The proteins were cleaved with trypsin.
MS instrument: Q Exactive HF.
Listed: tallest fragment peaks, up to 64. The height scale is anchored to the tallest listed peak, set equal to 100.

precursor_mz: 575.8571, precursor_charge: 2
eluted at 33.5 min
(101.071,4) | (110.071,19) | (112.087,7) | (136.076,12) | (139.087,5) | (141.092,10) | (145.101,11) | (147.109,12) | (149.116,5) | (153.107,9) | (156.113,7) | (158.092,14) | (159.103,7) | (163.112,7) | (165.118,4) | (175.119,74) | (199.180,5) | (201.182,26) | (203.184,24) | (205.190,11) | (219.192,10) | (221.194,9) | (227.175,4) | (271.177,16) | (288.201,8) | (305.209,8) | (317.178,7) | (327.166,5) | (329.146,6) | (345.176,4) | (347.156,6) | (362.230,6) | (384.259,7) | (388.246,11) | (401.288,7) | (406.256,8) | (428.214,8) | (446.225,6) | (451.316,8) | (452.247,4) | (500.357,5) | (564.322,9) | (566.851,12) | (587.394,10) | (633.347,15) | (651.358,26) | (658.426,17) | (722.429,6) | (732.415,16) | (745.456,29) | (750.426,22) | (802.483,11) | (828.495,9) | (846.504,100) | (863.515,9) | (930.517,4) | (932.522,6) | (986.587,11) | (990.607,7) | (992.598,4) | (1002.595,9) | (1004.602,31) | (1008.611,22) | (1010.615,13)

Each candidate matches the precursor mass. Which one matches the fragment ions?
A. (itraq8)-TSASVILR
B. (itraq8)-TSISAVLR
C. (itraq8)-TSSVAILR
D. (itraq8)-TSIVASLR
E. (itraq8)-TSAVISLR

(A)
The counts of b and y ions that match are 12 for A, 6 for B, 8 for C, 6 for D and 8 for E.

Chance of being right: 99%
Ions assigned: {"112.087": "immonium R-17", "158.092": "y1-17", "175.119": "y1", "271.177": "y2-17", "288.201": "y2", "345.176": "internal SASV", "384.259": "y3-17", "401.288": "y3", "406.256": "b1", "500.357": "y4", "564.322": "b3", "566.851": "precursor-18^2", "587.394": "y5", "633.347": "b4-18", "651.358": "b4", "658.426": "y6", "732.415": "b5-18", "745.456": "y7", "750.426": "b5", "863.515": "b6"}